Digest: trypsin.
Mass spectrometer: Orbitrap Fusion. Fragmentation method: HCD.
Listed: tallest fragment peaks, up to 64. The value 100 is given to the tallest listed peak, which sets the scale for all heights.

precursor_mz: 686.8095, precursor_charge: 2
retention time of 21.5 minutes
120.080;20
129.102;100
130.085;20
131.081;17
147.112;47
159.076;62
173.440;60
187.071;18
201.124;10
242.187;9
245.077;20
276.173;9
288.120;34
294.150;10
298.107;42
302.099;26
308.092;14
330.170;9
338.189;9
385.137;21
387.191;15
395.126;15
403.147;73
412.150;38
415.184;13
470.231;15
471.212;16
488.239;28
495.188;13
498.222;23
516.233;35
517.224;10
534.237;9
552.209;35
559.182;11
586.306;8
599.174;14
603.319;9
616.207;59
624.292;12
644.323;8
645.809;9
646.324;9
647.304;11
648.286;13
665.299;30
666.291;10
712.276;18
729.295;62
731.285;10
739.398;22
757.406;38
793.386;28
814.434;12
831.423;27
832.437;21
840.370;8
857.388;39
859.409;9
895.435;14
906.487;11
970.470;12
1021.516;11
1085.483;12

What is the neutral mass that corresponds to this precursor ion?
That works out to 1371.604 Da: (m/z − 1.00728) × 2.

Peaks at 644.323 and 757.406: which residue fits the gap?
The distance between the peaks is 113.083, which fits the residue mass of leucine or isoleucine (L/I), 113.084.

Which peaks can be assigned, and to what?
147.112 -> y1 | 298.107 -> y2 | 412.150 -> y3 | 559.182 -> y4 | 616.207 -> y5 | 729.295 -> y6 | 857.388 -> y7 | 970.470 -> y8 | 1085.483 -> y9 | 159.076 -> b2 | 288.120 -> b3 | 403.147 -> b4 | 516.233 -> b5 | 644.323 -> b6 | 757.406 -> b7 | 814.434 -> b8 | 129.102 -> y1-H2O | 130.085 -> y1-NH3 | 395.126 -> y3-NH3 | 495.188 -> y4-CH4SO | 552.209 -> y5-CH4SO | 599.174 -> y5-NH3 | 712.276 -> y6-NH3 | 793.386 -> y7-CH4SO | 840.370 -> y7-NH3 | 534.237 -> y9-H2O++ | 385.137 -> b4-H2O | 498.222 -> b5-H2O | 739.398 -> b7-H2O | 131.081 -> a2 | 488.239 -> a5 | 187.071 -> internal-GE | 242.187 -> internal-LK | 245.077 -> internal-ED | 302.099 -> internal-GED | 415.184 -> internal-GEDL

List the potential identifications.
TGEDLKLGM(ox)NC(triox)K
Certainty: strong, 90%
Close rivals: nothing close

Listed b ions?
b2, b3, b4, b5, b6, b7 and b8.

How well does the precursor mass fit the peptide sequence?
Theoretical m/z 686.8078; mass error +2.5 ppm.

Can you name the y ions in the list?
y1, y2, y3, y4, y5, y6, y7, y8 and y9.

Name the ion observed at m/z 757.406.
m/z 757.406 is identified as b7, representing the first 7 residues (TGEDLKL), charge 1+.